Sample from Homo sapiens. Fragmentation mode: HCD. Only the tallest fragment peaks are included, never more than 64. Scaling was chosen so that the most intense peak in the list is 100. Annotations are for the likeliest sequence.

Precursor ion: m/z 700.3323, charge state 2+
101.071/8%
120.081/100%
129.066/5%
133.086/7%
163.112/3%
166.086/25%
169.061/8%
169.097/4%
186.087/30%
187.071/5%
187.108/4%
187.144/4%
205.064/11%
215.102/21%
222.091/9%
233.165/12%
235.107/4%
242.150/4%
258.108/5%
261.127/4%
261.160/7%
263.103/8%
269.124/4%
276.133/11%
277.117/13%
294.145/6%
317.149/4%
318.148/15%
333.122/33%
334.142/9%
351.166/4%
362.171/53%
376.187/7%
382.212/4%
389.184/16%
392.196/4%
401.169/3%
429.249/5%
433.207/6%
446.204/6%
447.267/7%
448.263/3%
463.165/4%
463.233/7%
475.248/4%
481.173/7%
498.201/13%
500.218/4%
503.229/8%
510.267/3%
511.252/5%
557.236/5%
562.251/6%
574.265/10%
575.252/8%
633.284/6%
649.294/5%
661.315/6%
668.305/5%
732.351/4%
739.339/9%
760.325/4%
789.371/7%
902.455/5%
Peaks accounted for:
mz,ion
166.086,y1 +F
294.145,y2 +Q
351.166,y3 +G
498.201,y4 +M[Oxidation]
668.305,y6 +GI
739.339,y7 +A
215.102,b2 +VD
362.171,b3 +F
475.248,b4 +L
661.315,b6 +GE
732.351,b7 +A
789.371,b8 +G
902.455,b9 +I
276.133,y2-H2O
277.117,y2-NH3
334.142,y3-NH3
481.173,y4-NH3
187.108,a2
129.066,internal AG
169.061,internal GE-H2O
186.087,internal GQ
187.071,internal GE
205.064,internal M[Oxidation]G
233.165,internal FL-CO
235.107,internal DF-CO
242.150,internal AGI
258.108,internal GEA
261.127,internal IM[Oxidation]
261.160,internal FL
263.103,internal DF
318.148,internal GIM[Oxidation]
333.122,internal M[Oxidation]GQ
376.187,internal DFL
389.184,internal AGIM[Oxidation]
433.207,internal DFLG
446.204,internal IM[Oxidation]GQ
101.071,immonium Q
120.081,immonium F
Suggested sequence: VDFLGEAGIM[Oxidation]GQF
Conf.: 0.99
Mods: oxidation on M10
Calculated monoisotopic mass: 1398.6490 Da
Precursor mass error: +0.8 ppm
Explained intensity: 78%
Backbone bonds with an ion: 10 of 12
Protein match: Ephrin type-A receptor 2 (EPHA2, P29317)
Order not shown by the fragments: V1-D2, G5-E6